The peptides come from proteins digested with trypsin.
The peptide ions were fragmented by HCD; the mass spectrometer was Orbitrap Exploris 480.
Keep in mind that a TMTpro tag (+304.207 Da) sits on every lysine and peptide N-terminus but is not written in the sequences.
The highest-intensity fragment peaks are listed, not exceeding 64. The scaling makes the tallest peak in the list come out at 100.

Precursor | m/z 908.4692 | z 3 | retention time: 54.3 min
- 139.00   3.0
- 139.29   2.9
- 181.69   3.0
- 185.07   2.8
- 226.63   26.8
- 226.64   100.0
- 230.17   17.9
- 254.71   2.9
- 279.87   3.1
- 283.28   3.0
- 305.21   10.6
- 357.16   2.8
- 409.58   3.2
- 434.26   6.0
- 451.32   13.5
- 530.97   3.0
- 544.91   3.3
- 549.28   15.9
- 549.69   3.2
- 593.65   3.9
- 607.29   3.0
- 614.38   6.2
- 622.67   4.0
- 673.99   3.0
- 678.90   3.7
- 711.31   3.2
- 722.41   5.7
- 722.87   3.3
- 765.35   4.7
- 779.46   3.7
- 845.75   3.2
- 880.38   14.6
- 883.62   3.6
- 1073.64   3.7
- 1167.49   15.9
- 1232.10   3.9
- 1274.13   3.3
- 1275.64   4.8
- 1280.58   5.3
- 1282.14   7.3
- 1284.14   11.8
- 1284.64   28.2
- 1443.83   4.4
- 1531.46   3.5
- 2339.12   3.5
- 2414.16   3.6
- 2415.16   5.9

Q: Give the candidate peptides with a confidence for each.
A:
  EDSEDTGELSESQEKK (confident, 99%)

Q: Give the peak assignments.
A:
tag ion	305.21
b1	434.26
y1	451.32
b2	549.28
y5^2	614.38
y6^2	678.90
y7^2	722.41
b4	765.35
b5	880.38
y2	883.62
b8	1167.49
b9	1280.58
y7	1443.83

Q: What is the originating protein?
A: SH3 domain-binding glutamic acid-rich protein (Sh3bgr, Q9WUZ7), residues 144 to 159.

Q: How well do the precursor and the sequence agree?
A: Computed m/z 908.4728, giving -4.0 ppm error.

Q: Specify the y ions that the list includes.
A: y1, y2, y5, y6 and y7.

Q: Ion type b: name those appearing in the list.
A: b1, b2, b4, b5, b8 and b9.